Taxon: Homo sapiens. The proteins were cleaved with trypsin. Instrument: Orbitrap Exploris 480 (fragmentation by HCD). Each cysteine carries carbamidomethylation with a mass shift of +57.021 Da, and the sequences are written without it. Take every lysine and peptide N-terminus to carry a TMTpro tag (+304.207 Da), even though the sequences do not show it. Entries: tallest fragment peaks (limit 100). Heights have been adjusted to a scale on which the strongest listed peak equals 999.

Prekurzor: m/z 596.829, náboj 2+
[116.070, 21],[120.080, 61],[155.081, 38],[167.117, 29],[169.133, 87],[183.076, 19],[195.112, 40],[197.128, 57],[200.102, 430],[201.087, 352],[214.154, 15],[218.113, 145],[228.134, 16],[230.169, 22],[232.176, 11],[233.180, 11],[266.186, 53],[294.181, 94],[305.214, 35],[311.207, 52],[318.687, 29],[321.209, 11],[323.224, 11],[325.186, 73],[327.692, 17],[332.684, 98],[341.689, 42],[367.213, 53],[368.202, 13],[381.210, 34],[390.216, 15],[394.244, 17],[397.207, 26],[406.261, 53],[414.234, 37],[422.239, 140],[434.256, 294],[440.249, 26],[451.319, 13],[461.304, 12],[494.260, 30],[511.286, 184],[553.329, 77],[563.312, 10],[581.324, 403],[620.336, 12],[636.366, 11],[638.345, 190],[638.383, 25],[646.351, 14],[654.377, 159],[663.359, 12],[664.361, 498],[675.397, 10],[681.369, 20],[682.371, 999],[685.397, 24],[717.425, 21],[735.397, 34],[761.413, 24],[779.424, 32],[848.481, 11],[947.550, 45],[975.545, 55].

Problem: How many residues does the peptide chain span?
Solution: Residue count: 8.

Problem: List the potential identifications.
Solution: EFTPPVQA (prob. 0.98)

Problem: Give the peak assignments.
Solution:
* 120.080 = imm F
* 167.117 = internal-PP-CO
* 169.133 = internal-PV-CO
* 195.112 = internal-PP
* 197.128 = internal-PV
* 200.102 = y(2)-H2O
* 201.087 = y(2)-NH3
* 218.113 = y(2)
* 228.134 = internal-VQ
* 294.181 = internal-PPV
* 305.214 = whole tag
* 325.186 = internal-PVQ
* 397.207 = y(4)-NH3
* 406.261 = a(1)
* 414.234 = y(4)
* 422.239 = internal-PPVQ
* 434.256 = b(1)
* 494.260 = y(5)-NH3
* 511.286 = y(5)
* 553.329 = a(2)
* 563.312 = b(2)-H2O
* 581.324 = b(2)
* 654.377 = a(3)
* 664.361 = b(3)-H2O
* 682.371 = b(3)
* 761.413 = b(4)-H2O
* 779.424 = b(4)
* 947.550 = a(6)
* 975.545 = b(6)